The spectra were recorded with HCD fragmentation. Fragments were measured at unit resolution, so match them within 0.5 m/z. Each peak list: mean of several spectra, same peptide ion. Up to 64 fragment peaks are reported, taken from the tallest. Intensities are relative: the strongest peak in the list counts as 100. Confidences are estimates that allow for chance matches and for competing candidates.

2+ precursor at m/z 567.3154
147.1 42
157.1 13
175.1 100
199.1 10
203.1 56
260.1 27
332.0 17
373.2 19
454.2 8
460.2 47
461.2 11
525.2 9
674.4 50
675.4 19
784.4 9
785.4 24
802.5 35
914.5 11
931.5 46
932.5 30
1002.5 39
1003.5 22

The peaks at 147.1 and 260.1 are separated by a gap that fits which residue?
The gap is 113.0, which matches leucine or isoleucine (L/I), residue mass 113.1.

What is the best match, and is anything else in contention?
MAEQTLSLLK (prob. 99%)

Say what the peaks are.
147.1 = y1; 175.1 = a2; 203.1 = b2; 260.1 = y2; 332.0 = b3; 373.2 = y3; 460.2 = y4; 461.2 = y4 M+1; 674.4 = y6; 675.4 = y6 M+1; 784.4 = y7-H2O; 785.4 = y7-NH3; 802.5 = y7; 914.5 = y8-NH3; 931.5 = y8; 932.5 = y8 M+1; 1002.5 = y9; 1003.5 = y9 M+1

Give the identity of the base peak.
m/z 175.1 is identified as a2, representing the first 2 residues (MA), charge 1+, minus CO.

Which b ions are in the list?
b2 and b3.

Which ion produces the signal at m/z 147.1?
The peak at m/z 147.1 is the ion y1, which here means the last residue (K), charge 1+.